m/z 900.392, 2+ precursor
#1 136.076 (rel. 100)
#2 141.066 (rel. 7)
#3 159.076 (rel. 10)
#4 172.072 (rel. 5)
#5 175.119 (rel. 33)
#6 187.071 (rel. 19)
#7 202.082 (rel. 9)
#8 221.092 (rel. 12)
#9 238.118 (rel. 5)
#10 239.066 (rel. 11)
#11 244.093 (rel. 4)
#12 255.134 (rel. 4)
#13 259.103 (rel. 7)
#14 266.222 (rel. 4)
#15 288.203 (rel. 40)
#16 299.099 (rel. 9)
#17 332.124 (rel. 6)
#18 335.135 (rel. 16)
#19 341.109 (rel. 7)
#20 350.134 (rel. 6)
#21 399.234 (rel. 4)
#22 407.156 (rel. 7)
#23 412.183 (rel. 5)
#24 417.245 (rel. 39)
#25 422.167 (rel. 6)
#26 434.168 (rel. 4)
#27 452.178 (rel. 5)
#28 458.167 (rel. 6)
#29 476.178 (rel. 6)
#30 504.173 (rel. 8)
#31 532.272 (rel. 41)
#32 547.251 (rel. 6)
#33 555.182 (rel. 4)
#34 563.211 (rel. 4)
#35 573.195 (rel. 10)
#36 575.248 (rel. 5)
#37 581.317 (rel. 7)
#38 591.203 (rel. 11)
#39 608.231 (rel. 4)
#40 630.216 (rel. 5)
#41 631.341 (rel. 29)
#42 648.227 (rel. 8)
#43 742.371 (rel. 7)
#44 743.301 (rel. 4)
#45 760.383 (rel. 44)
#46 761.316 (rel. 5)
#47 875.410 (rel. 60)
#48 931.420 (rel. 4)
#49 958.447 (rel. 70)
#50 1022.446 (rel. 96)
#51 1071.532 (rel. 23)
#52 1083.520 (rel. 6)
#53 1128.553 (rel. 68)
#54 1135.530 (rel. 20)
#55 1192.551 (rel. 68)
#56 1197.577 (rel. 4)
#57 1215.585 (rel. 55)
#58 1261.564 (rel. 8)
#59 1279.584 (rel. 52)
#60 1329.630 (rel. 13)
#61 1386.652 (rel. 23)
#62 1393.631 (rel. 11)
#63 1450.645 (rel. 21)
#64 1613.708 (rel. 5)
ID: GEYGNSGIM[Oxidation]DEVDELR (99%)
Modified residues: oxidation on M9; Formula: C73H114N20O31S; Calculated monoisotopic mass: 1798.7680 Da; Protein: Filamin A-interacting protein 1-like (Filip1l, Q6P6L0); Residues: 359-374; Measured neutral mass: 1798.769 Da; Order not fixed by the main ion series: G1-E2
Peak labels: {"imm Y": 136.076, "a2": 159.076, "internal GN": 172.072, "y1": 175.119, "b2": 187.071, "internal NS": 202.082, "internal YG": 221.092, "internal GNS": 259.103, "y2": 288.203, "b3-H2O": 332.124, "internal YGN": 335.135, "b3": 350.134, "y3-H2O": 399.234, "b4": 407.156, "y3": 417.245, "internal YGNS": 422.167, "b5-NH3": 504.173, "y4": 532.272, "b6-NH3": 591.203, "b6": 608.231, "y5": 631.341, "b7-NH3": 648.227, "y6-H2O": 742.371, "y6": 760.383, "b8-NH3": 761.316, "y7": 875.410, "y8-CH4SO": 958.447, "y8": 1022.446, "y9-CH4SO": 1071.532, "y10-CH4SO": 1128.553, "y9": 1135.530, "y10": 1192.551, "y11-CH4SO": 1215.585, "y11-H2O": 1261.564, "y11": 1279.584, "y12-CH4SO": 1329.630, "y13-CH4SO": 1386.652, "y12": 1393.631, "y13": 1450.645, "y14": 1613.708}

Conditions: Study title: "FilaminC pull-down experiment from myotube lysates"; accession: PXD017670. Species in the dataset: Homo sapiens and Mus musculus. Sample conditions: strain: C2 myotubes; material: myotube lysate pull-down eluate (gel band). Proteolysis was carried out with trypsin. Mass spectrometer used: Q Exactive. Fragment m/z values are singly charged equivalents where a charge could be assigned, and as recorded otherwise.